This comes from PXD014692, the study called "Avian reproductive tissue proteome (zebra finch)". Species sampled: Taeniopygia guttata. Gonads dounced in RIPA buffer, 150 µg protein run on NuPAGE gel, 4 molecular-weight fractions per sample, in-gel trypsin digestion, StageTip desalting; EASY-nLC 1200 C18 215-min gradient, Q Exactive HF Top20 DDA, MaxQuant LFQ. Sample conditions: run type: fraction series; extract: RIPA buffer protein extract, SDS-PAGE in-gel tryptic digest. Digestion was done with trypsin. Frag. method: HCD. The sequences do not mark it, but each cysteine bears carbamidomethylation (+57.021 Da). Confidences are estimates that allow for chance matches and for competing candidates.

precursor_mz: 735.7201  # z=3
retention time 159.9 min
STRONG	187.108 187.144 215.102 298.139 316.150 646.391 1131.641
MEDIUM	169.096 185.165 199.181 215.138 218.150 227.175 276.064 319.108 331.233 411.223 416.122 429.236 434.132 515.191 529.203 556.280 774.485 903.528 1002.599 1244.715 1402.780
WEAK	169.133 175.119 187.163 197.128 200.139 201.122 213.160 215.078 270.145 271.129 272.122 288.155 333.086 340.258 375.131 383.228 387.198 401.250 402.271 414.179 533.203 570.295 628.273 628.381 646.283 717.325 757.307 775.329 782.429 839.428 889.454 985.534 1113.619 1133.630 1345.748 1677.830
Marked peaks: 187.108 (a2) | 187.144 (int(TI-CO)) | 298.139 (b3-H2O) | 215.102 (b2) | 316.150 (b3) | 646.391 (y6) | 1131.641 (y10) | 215.138 (int(TI)) | 218.150 (y2) | 411.223 (b4-H2O) | 1002.599 (y9) | 903.528 (y8) | 1244.715 (y11) | 429.236 (b4) | 774.485 (y7) | 185.165 (int(IV-CO)) | 434.132 (int(DCGT)) | 276.064 (int(DC)) | 319.108 (int(CGT)) | 331.233 (y3) | 1402.780 (y13) | 200.139 (y2-H2O) | 839.428 (y15²⁺) | 375.131 (int(VDC)) | 213.160 (int(IV)) | 288.155 (a3) | 402.271 (y4) | 1113.619 (y10-H2O) | 333.086 (int(DCG)) | 1677.830 (y15) | 197.128 (int(TI-H2O)) | 201.122 (y2-NH3)
Best match: DVTIVDCGTIEVEKPFAIAK - very strong
Explained intensity: 81%
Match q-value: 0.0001
Protein: Peptidyl-prolyl cis-trans isomerase (PPIB, H0ZVH0)
Protein positions: 203-222
Taxon: Taeniopygia guttata